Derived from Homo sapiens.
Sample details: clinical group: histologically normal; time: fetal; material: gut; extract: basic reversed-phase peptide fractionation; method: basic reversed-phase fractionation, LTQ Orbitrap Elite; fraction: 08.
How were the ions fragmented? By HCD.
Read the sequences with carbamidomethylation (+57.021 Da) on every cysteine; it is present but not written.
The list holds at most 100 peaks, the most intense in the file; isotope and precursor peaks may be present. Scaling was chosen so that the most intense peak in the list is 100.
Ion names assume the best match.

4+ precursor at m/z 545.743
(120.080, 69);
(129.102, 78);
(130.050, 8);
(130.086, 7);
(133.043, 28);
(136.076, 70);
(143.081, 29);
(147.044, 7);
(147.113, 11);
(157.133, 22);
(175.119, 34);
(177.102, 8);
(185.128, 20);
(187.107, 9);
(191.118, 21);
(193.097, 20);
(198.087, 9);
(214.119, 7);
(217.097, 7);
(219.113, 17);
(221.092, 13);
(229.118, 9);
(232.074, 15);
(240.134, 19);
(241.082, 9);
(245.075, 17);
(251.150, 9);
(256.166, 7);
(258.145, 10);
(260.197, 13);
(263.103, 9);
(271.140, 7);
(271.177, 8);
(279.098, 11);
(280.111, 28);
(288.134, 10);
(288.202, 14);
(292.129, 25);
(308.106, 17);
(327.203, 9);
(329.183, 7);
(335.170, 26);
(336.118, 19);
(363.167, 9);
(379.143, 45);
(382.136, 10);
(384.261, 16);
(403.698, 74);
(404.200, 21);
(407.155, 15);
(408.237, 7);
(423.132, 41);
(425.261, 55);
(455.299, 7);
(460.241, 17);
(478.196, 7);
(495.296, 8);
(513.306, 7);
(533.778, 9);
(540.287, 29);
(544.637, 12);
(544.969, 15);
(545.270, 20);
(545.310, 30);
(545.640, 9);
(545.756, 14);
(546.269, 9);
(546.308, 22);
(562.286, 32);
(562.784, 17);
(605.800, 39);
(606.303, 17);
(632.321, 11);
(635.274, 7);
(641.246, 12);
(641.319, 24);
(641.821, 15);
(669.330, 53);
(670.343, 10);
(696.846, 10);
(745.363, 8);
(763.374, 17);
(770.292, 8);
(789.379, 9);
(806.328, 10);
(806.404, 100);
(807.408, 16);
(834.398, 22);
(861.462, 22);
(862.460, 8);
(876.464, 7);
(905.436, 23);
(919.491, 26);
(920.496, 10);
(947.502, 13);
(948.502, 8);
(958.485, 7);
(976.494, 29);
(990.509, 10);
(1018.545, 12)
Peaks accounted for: 175.119 (y1 +R); 288.202 (y2 +L); 425.261 (y3 +H); 540.287 (y4 +D); 669.330 (y5 +E); 335.170 (y5^2); 403.698 (y6^2 +H); 460.241 (y7^2 +I); 533.778 (y8^2 +F); 562.286 (y9^2 +G); 605.800 (y10^2 +S); 641.319 (y11^2 +A); 219.113 (b2 +FA); 379.143 (b3 +C); 641.246 (b5 +FD); 271.177 (y2-NH3); 408.237 (y3-NH3); 632.321 (y11-H2O^2); 191.118 (a2); 232.074 (AC internal); 245.075 (DE internal); 251.150 (IH internal); 263.103 (FD internal); 280.111 (CF-CO internal); 292.129 (SGF internal); 308.106 (CF internal); 363.167 (ASGF internal); 382.136 (HED internal); 423.132 (CFD internal); 120.080 (imm. F); 133.043 (imm. C(cam)); 404.200 (y6^2 isotope); 562.784 (y9^2 isotope); 606.303 (y10^2 isotope); 641.821 (y11^2 isotope)
Putative peptide: FACFDEEASGFIHEDHLR - 99%
Mods: only the fixed ones
Molecular formula: C96H134N26O31S
Monoisotopic mass: 2178.9429 Da
Intensity explained: 46%
Species: Homo sapiens
Measured neutral mass: 2178.943 Da